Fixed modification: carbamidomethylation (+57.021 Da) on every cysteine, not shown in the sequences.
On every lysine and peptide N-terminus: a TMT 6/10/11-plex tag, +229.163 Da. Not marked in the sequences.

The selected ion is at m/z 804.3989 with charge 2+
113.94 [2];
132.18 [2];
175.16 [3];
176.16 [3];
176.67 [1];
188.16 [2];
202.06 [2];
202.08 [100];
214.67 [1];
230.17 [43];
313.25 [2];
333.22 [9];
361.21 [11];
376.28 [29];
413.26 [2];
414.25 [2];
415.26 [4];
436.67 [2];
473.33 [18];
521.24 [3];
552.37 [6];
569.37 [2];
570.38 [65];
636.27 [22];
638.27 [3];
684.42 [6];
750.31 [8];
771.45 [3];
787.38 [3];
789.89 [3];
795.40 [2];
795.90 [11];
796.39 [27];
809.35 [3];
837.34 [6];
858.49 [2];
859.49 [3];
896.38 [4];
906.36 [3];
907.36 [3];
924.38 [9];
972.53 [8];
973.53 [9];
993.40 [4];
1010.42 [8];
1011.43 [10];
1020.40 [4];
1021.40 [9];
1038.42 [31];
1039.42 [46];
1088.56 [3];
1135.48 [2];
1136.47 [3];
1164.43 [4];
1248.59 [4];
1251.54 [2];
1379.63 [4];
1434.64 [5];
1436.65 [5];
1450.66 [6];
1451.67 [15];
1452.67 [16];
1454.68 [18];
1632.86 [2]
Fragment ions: cleaved tag at 230.17 | a1 at 333.22 | b1 at 361.21 | y1 at 376.28 | y2 at 473.33 | b2 at 521.24 | y3-H2O at 552.37 | y3 at 570.38 | b3 at 636.27 | y4 at 684.42 | b4 at 750.31 | y5 at 771.45 | prec-H2O^2+ at 795.40 | a5 at 809.35 | b5 at 837.34 | y6 at 858.49 | a6 at 896.38 | b6-H2O at 906.36 | b6-H2O isotope at 907.36 | b6 at 924.38 | y7 at 972.53 | y7 isotope at 973.53 | a7 at 1010.42 | a7 isotope at 1011.43 | b7-H2O at 1020.40 | b7-NH3 at 1021.40 | b7 at 1038.42 | b8 at 1135.48
Best hit: MCDNSSNPPK
P(correct): 99%
Other possibilities: -
Modifications: only the fixed ones; Chemical formula: C60[13C]8H112N16[15N]2O22S2; Calculated mass: 1606.7849 Da; Intensity explained: 52%; Cleavages seen: 9 of 9; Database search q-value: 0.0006; Measured neutral mass: 1606.783 Da; Order not shown by the fragments: none

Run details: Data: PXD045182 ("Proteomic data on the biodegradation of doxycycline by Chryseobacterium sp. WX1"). The sample was taken from Chryseobacterium sp. P567. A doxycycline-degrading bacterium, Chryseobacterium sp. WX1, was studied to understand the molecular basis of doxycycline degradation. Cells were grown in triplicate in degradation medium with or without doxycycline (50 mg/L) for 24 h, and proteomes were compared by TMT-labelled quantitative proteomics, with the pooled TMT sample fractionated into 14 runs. Experimental condition: strain: WX1; material: cells; time: 24 h; medium: doxycycline degradation medium. The proteins underwent trypsin digestion. Precursors were fragmented using HCD; instrument: Orbitrap Exploris 480.